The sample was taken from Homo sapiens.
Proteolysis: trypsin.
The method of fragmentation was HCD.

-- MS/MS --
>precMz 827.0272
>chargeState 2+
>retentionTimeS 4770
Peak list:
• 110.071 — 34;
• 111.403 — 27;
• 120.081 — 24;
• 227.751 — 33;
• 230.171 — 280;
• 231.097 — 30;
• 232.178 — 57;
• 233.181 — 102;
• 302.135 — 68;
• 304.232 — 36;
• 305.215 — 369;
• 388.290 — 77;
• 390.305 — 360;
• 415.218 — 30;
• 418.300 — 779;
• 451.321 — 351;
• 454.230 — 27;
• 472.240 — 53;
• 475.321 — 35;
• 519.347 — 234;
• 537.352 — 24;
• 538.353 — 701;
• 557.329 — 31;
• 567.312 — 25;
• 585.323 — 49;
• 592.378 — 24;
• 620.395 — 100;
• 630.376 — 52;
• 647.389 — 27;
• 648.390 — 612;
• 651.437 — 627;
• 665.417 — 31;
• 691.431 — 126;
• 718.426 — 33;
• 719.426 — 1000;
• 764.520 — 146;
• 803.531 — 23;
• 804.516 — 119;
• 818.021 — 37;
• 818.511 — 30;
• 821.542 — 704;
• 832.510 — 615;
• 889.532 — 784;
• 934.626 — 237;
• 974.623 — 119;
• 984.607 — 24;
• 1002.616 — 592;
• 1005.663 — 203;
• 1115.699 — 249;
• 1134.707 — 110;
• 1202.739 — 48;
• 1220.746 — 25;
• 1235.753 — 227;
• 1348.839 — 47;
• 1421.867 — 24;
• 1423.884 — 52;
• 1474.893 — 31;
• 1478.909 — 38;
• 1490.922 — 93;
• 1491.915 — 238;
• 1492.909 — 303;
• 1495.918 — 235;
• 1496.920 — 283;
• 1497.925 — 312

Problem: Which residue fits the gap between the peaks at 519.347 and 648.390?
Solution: gap=129.043; residue=glutamate (E); residue mass=129.043

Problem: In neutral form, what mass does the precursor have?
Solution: First m/z − 1.00728, then × 2: 1652.040 Da.

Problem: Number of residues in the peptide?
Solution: Peptide length = 10 residues.

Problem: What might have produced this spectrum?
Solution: (tmtpro)-ITEAIGIISK(tmtpro) (prob. 99%)

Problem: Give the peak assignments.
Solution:
719.426	b4
889.532	b6
418.300	b1
821.542	y5
538.353	y2
651.437	y3
832.510	b5
648.390	b3
1002.616	b7
305.215	whole tag
390.305	a1
451.321	y1
1115.699	b8
934.626	y6
519.347	b2
1235.753	y9
1005.663	y7
764.520	y4
691.431	a4
804.516	y5-NH3
974.623	a7
1134.707	y8
620.395	a3
302.135	internal-TEA
630.376	b3-H2O
1202.739	b9
818.021	precursor-H2O 2+
818.511	precursor-NH3 2+
231.097	internal-TE
415.218	internal-TEAI
984.607	b7-H2O
803.531	y5-H2O

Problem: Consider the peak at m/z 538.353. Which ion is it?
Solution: The ion y2 gives the peak at m/z 538.353; it corresponds to the last 2 residues (SK), charge 1+.

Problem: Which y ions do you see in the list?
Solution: y1, y2, y3, y4, y5, y6, y7, y8 and y9.

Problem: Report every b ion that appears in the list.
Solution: b1, b2, b3, b4, b5, b6, b7, b8 and b9.